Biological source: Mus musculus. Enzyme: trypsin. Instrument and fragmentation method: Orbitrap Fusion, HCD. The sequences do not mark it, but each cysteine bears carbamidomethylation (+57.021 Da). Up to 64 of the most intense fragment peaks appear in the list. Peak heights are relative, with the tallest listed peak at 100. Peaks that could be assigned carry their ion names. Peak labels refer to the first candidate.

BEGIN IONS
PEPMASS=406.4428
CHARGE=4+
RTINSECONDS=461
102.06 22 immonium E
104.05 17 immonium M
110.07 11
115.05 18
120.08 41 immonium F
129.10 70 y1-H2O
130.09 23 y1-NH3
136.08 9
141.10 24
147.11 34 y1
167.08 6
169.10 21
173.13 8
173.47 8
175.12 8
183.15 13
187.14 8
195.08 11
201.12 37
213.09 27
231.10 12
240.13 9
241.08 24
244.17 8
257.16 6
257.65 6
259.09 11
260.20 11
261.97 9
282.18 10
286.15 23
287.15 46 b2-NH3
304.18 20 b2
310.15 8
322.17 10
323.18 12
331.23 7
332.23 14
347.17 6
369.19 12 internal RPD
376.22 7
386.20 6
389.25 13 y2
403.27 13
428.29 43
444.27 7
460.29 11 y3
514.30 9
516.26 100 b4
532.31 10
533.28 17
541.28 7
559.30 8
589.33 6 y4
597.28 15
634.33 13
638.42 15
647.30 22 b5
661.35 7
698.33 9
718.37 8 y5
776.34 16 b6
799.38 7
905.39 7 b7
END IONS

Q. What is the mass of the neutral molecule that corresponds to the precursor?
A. 1621.742 Da, from (m/z − 1.00728) × 4.

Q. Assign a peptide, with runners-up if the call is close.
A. FRPDMEEEEAK(gg)K 99%

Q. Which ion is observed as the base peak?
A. The ion at m/z 516.26 is b4, corresponding to the first 4 residues (FRPD), charge 1+.

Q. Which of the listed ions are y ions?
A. y1, y2, y3, y4 and y5.

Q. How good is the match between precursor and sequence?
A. The calculated value is m/z 406.4424, and the resulting error is +0.9 ppm.